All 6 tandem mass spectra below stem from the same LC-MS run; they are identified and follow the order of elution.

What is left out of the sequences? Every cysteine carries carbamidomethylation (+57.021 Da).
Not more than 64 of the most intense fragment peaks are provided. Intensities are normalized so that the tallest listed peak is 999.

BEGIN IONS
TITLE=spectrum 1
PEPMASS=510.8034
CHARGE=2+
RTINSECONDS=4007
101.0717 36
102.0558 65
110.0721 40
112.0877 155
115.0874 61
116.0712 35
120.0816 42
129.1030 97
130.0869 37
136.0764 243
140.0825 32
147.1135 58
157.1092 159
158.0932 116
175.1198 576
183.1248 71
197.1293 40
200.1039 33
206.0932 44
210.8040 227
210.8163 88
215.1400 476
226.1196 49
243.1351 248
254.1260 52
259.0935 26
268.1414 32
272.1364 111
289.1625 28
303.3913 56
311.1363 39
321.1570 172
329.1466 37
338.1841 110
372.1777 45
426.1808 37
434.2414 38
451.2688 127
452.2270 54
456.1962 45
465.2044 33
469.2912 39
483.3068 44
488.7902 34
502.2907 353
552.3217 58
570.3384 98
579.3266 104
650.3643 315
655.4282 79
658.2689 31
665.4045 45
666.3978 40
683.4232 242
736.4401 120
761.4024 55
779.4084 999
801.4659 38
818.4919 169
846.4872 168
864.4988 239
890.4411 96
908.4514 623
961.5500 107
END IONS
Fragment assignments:
101.07,Q immonium
112.09,R-17 immonium
136.08,Y immonium
157.11,y1-18
158.09,y1-17
175.12,y1
268.14,b2-17
321.16,y2-17
338.18,y2
434.24,y3-17
451.27,y3
469.29,b4
502.29,parent-17^2+
552.32,y4
570.34,b5
655.43,a6
665.40,y5
666.40,b6-17
683.42,b6
736.44,y6
818.49,a7
846.49,b7
864.50,y7
Ranking:
1. RQAITLYR (prob. 99%)
PTMs: none; Monoisotopic mass: 1019.5876 Da; Matched intensity: 42%
Probably mixed in: IEEAQIYR, 2+, precursor 511.27. Ions: b2 243.14, b3 372.18, y4 579.33, y5 650.36, y6 779.41, y7 908.45

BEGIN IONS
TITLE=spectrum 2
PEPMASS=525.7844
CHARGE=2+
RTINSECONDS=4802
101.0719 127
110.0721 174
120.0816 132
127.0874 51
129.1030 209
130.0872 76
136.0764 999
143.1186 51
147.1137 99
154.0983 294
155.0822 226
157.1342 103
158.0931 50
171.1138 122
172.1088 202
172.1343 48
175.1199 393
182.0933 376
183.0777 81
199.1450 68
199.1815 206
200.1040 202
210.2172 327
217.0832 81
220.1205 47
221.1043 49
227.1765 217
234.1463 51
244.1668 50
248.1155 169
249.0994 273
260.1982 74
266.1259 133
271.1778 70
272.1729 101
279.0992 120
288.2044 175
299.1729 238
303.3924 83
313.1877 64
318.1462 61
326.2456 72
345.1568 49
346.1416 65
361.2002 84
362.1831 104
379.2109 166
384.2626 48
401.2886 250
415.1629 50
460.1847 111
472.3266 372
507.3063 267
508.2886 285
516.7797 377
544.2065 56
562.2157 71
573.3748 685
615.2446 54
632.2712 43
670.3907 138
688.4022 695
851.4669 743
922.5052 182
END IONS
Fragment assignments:
101.07,a1
136.08,Y immonium
158.09,y1-17
172.11,a2
175.12,y1
182.09,b2-18
183.08,b2-17
199.18,internal IL-28
200.10,b2
217.08,internal DT
227.18,internal IL
271.18,y2-17
279.10,internal YD
288.20,y2
345.16,b3-18
346.14,b3-17
384.26,y3-17
401.29,y3
460.18,b4-18
472.33,y4
516.78,parent-18^2+
562.22,b5-17
573.37,y5
632.27,b6-18
670.39,y6-18
688.40,y6
851.47,y7
922.51,y8
Ranking:
1. QAYDTAILR (prob. 99%)
PTMs: none; Monoisotopic mass: 1049.5506 Da; Matched intensity: 61%

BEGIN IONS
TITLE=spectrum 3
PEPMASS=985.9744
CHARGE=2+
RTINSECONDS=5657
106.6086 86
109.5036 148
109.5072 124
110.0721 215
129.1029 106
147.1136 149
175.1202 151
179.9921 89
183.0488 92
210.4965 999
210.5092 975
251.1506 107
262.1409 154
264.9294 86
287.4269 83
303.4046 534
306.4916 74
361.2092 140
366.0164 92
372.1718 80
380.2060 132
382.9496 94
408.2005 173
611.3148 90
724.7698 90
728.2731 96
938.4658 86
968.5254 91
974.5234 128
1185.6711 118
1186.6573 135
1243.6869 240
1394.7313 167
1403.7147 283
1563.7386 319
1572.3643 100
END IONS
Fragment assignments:
110.07,H immonium
175.12,y1
380.21,a4
408.20,b4
728.27,b6
1186.66,y10
1243.69,y11
1403.71,y12
1563.74,y13
Ranking:
1. GNVHCCGPVEQGLFLQR (prob. 90%)
PTMs: only the fixed ones; Monoisotopic mass: 1969.9251 Da; Matched intensity: 26%

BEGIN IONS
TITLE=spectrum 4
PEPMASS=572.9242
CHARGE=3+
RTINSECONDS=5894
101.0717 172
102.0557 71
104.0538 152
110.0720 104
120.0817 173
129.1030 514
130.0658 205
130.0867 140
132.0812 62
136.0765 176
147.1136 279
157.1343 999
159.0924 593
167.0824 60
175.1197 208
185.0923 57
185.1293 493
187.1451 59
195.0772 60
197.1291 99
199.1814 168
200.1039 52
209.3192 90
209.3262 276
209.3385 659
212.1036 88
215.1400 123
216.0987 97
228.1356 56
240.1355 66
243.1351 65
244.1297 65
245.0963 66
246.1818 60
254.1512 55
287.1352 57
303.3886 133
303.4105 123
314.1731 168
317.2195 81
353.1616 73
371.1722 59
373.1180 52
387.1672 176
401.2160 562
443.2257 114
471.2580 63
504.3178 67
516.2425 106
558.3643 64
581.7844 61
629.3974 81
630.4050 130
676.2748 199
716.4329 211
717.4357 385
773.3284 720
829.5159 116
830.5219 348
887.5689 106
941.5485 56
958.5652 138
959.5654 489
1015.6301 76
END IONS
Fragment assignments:
101.07,Q immonium
102.06,E immonium
104.05,M immonium
159.09,W immonium
175.12,y1
244.13,b3
287.14,y2-17
353.16,internal PSW-18
371.17,internal PSW
373.12,internal PCD
387.17,y6^2+
401.22,y3
443.23,b5
516.24,y4
676.27,y5
773.33,y6
Ranking:
1. SGVQAMPSWPCDPER (prob. 99%)
PTMs: only the fixed ones; Monoisotopic mass: 1715.7396 Da; Matched intensity: 29%
Probably mixed in: AIELSAQLAVK, 2+, precursor 571.84. Ions: y1 147.11, b2 185.13, y2 246.18, b3 314.17, y3 317.22, y5 558.36, y6 629.40, y7 716.43, y8 829.52, y9 958.57

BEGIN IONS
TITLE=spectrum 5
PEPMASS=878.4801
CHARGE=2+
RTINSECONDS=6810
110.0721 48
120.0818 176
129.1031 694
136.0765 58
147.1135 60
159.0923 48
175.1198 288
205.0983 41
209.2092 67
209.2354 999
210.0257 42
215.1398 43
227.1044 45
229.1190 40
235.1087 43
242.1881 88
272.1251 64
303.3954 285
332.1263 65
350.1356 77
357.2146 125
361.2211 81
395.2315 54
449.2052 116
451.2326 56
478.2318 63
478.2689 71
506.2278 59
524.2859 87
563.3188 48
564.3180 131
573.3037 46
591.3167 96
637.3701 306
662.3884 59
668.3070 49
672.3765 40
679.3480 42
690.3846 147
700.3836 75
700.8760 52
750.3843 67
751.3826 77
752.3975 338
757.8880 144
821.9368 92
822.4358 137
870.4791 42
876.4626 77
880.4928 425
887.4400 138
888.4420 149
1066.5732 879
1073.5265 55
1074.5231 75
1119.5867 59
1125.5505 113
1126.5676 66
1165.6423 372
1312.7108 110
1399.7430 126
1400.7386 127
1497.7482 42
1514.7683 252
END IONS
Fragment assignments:
120.08,F immonium
136.08,Y immonium
159.09,W immonium
175.12,y1
229.12,internal DL
235.11,internal SF
242.19,b2
332.13,internal DSF-18
350.14,internal DSF
357.21,b3
361.22,y3
449.21,internal DSFV
478.23,internal KDSF
524.29,y4
563.32,a5
573.30,b5-18
591.32,b5
637.37,y5
662.39,a6
672.38,b6-18
690.38,b6
752.40,y6
757.89,y12^2+
821.94,y13^2+
822.44,y13^2+ M+1
876.46,b7
880.49,y7
1066.57,y8
1119.59,b9
1165.64,y9
1312.71,y10
1399.74,y11
1400.74,y11 M+1
1497.75,y12-17
1514.77,y12
Ranking:
1. IKDSFVWKDLYSVR (prob. 99%)
PTMs: none; Monoisotopic mass: 1754.9356 Da; Matched intensity: 58%

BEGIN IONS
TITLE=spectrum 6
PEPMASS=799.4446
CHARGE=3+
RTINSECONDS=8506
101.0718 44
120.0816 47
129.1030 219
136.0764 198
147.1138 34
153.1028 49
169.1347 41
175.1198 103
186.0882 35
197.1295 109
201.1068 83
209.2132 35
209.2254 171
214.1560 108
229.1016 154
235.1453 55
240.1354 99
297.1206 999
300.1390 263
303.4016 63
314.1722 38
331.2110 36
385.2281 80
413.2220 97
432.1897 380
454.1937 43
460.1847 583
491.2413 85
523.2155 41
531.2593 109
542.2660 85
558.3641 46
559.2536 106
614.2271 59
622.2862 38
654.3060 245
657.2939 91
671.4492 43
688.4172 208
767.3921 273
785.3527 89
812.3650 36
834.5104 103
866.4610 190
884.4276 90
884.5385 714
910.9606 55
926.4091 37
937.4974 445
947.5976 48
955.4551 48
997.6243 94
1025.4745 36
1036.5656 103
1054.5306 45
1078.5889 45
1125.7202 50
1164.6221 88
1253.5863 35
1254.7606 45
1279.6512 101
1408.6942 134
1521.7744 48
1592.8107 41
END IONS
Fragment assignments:
101.07,a1
120.08,F immonium
175.12,y1
214.16,a2
314.17,internal VVD
454.19,b4-17
614.23,b5-17
688.42,y6
812.37,b7-17
884.54,y8
926.41,b8-18
997.62,y9
1025.47,b9-18
1125.72,y10
1253.59,b11-18
1254.76,y11
1592.81,b14-17
Ranking:
1. QLDNCVVDVVEKLPVPFGLVR (prob. 90%)
PTMs: only the fixed ones; Monoisotopic mass: 2395.2934 Da; Matched intensity: 21%

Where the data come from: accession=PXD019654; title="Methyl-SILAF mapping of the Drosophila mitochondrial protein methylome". Source species: Drosophila melanogaster. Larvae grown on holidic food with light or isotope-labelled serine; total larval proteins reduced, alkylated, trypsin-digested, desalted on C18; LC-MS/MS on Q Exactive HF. Peptides were generated by digestion with trypsin. The technique used to fragment the peptides was HCD.